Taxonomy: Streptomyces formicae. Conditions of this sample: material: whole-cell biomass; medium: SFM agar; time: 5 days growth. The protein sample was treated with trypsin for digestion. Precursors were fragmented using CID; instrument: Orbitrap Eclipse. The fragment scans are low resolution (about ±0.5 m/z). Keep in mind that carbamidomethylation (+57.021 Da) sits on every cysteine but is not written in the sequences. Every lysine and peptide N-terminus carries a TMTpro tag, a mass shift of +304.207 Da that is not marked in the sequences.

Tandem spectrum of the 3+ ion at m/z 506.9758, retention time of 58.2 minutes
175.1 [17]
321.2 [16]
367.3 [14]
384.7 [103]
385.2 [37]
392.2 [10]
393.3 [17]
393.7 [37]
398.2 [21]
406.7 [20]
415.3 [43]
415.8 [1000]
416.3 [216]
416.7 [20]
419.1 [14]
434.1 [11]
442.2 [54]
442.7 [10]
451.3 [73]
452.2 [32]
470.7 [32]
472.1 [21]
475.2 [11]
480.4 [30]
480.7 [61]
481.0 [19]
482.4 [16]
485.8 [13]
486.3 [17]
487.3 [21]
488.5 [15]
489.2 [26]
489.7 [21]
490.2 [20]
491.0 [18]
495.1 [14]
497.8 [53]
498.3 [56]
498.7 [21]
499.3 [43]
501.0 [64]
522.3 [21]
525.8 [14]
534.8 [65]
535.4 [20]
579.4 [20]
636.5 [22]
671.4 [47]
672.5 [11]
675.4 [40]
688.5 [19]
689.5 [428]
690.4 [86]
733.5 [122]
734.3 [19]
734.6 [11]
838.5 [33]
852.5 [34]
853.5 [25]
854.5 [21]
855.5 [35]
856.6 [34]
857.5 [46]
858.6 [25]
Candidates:
  SLPSPPGGAK | firm, 99%
Share of listed intensity explained: 56%; Bonds covered: 6 of 9; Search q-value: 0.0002; Protein's organism: Streptomyces formicae; Measured neutral mass: 1517.906 Da
Identified fragments: b5-H2O^2 at 384.7; y6^2 at 415.8; y1 at 451.3; b2-H2O at 487.3; y2 at 522.3; y3 at 579.4; y4 at 636.5; b4-H2O at 671.4; b4-H2O+i at 672.5; b4 at 689.5; b4+i at 690.4; y5 at 733.5; y5+i at 734.3